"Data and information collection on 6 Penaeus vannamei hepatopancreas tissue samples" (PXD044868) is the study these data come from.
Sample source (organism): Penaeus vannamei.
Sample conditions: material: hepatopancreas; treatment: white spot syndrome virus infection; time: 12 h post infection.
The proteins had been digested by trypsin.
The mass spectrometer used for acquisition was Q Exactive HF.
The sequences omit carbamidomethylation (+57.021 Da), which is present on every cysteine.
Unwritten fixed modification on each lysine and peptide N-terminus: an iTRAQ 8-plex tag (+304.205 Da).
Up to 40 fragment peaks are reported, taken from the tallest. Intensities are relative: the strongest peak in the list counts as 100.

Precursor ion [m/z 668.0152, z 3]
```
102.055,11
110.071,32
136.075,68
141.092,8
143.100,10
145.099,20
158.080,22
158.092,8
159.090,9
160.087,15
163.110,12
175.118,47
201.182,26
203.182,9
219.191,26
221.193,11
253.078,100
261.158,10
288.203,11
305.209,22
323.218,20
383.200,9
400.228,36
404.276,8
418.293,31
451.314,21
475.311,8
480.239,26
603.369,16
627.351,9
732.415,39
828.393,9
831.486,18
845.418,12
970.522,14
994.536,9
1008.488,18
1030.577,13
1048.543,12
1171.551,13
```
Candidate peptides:
#1 LGQEVYYW[Dioxidation]NLPQR (prob. 90%)
Elemental formula: C85[13C]7H136N23[15N]O26
Calculated monoisotopic mass: 2001.0263 Da
Cleavages seen: 10 of 12
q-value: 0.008
From protein: Putative basement membrane-specific heparan sulfate proteoglycan core protein isoform X11 (C7M84_005268, A0A3R7SUV3)
Residues: 60-72
Taxon: Penaeus vannamei
Precursor neutral mass: 2001.024 Da
Order taken from the database: N9-L10, P11-Q12
Ion assignments: y1 +R (175.118); y3 +PQ (400.228); y5 +NL (627.351); y6 +W[Dioxidation] (845.418); y7 +Y (1008.488); y8 +Y (1171.551); b1 +L (418.293); b2 +G (475.311); b3 +Q (603.369); b4 +E (732.415); b5 +V (831.486); b6 +Y (994.536); y1-NH3 (158.092); y3-NH3 (383.200); y6-NH3 (828.393); imm(E) (102.055); imm(Y) (136.075); imm(W) (159.090); cleaved tag (305.209)